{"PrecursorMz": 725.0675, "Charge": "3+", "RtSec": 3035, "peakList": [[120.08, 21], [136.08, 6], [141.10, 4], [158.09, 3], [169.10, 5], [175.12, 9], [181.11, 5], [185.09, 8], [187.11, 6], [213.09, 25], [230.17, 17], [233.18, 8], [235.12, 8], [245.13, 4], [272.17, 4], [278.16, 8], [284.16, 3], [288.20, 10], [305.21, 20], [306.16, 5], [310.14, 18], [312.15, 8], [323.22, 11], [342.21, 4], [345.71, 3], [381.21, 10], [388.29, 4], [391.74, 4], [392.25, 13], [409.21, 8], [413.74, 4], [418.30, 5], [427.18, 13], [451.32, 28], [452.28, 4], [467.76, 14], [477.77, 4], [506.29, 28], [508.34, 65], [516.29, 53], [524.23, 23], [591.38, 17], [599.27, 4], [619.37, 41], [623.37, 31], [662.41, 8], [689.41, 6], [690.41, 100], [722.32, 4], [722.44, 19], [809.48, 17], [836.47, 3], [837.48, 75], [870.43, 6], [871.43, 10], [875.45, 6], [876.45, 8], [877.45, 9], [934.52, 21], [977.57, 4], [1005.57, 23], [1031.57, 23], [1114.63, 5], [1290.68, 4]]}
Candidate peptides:
- [TMTpro]-SNLAFPAHPPDVDGK[TMTpro] - 0.99
Modified residues: a TMTpro tag on the N-terminus and a TMTpro tag on K15
Formula: C86[13C]14H155N21[15N]4O28
Calculated mass: 2172.1824 Da
Share of listed intensity explained: 77%
Bonds covered: 12 of 14
From protein: NHS-like 1 (Nhsl1, A0A8I6ASC1)
Position in protein: 596-610
Taxon: Rattus norvegicus
Residues the ladder does not order: P6-A7, P10-D11
Annotation:
b4: 690.41
b5: 837.48
y2: 508.34
y7^2: 516.29
b3: 619.37
y3: 623.37
b2: 506.29
y1: 451.32
internal-PD: 213.09
internal-PPDVD: 524.23
y7: 1031.57
b7: 1005.57
F immonium: 120.08
intact tag: 305.21
y4: 722.44
internal-PPD: 310.14
a3: 591.38
a5: 809.48
y6^2: 467.76
b1: 392.25
internal-PDVD: 427.18
internal-HP: 235.12
internal-PD-CO: 185.09
internal-PDV: 312.15
a4: 662.41
internal-PPDV: 409.21
internal-PAH: 306.16
internal-PA: 169.10
a7: 977.57
internal-PA-CO: 141.10
internal-FP: 245.13

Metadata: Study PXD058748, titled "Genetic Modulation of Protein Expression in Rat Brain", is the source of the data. Material from Rattus norvegicus was analysed. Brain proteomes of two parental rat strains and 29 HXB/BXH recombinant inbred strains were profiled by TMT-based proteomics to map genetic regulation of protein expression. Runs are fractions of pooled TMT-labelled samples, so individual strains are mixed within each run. Conditions of this sample: material: whole brain. Peptides were produced with trypsin as the protease. Spectra were acquired by HCD fragmentation; the instrument was Orbitrap Fusion.